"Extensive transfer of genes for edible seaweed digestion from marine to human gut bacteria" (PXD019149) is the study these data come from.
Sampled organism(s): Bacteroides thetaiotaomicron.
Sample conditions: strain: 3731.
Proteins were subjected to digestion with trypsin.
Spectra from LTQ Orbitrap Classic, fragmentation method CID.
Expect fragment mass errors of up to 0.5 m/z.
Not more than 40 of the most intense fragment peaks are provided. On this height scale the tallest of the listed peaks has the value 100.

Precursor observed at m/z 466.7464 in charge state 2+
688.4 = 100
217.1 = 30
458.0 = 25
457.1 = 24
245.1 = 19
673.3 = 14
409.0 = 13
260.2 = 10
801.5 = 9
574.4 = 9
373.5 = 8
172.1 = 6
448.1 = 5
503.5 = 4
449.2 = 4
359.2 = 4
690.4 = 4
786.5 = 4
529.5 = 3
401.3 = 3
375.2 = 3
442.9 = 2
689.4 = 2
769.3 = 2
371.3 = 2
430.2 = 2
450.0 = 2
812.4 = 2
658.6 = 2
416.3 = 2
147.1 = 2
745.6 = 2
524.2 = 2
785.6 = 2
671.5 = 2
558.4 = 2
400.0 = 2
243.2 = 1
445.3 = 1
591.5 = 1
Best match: MINAQDIK
Match probability: 99%
Modified residues: none
Elemental formula: C39H69N11O13S
Precursor error: -1.6 ppm
Organism: Bacteroides thetaiotaomicron
Precursor neutral mass: 931.478 Da
Annotation:
688.4 = 100 "y(6)+"
217.1 = 30 "a(2)+"
458.0 = 25 "p-H2O++"
457.1 = 24 "unassigned"
245.1 = 19 "b(2)+"
673.3 = 14 "b(6)+"
409.0 = 13 "unassigned"
260.2 = 10 "y(2)+"
801.5 = 9 "y(7)+"
574.4 = 9 "y(5)+"
373.5 = 8 "unassigned"
172.1 = 6 "unassigned"
448.1 = 5 "unassigned"
503.5 = 4 "y(4)+"
449.2 = 4 "unassigned"
359.2 = 4 "b(3)+"
690.4 = 4 "unassigned"
786.5 = 4 "b(7)+"
529.5 = 3 "unassigned"
401.3 = 3 "y(7)++"
375.2 = 3 "y(3)+"
442.9 = 2 "unassigned"
689.4 = 2 "y(6)+ M+1"
769.3 = 2 "unassigned"
371.3 = 2 "unassigned"
430.2 = 2 "b(4)+"
450.0 = 2 "unassigned"
812.4 = 2 "unassigned"
658.6 = 2 "unassigned"
416.3 = 2 "unassigned"
147.1 = 2 "y(1)+"
745.6 = 2 "unassigned"
524.2 = 2 "unassigned"
785.6 = 2 "unassigned"
671.5 = 2 "unassigned"
558.4 = 2 "b(5)+"
400.0 = 2 "unassigned"
243.2 = 1 "unassigned"
445.3 = 1 "unassigned"
591.5 = 1 "unassigned"